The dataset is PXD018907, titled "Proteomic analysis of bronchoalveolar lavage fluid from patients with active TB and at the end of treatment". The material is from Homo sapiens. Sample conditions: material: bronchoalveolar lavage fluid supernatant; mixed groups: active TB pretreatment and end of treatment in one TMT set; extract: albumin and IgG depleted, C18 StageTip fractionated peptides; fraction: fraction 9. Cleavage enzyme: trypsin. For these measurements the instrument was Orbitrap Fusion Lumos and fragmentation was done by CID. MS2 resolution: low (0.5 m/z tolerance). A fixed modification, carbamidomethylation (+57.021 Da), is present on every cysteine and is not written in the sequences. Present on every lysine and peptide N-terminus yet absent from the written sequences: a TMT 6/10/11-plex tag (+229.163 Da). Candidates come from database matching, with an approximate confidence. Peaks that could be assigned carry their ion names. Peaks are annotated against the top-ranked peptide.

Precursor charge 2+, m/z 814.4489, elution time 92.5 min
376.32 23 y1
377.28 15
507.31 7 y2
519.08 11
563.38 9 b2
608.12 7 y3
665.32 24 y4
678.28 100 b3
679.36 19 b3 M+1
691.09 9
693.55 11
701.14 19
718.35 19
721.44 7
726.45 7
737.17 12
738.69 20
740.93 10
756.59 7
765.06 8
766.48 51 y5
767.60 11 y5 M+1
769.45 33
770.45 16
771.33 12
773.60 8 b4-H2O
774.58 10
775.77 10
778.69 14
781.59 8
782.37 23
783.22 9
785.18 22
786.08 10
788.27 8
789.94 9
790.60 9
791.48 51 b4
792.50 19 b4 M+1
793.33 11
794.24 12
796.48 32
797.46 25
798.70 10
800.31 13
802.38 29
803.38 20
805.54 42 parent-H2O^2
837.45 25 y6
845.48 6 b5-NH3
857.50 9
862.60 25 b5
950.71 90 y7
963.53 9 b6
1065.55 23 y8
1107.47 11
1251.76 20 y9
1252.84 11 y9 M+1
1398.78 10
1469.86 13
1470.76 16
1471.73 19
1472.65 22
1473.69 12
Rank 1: FWDLATGTMK, very strong, 99%
Mods: only the fixed ones | Monoisotopic mass: 1626.8845 Da | Mass error: -0.8 ppm | Explained intensity: 49% | Bonds covered: 9 of 9 | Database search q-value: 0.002 | Species: Homo sapiens | Neutral mass: 1626.883 Da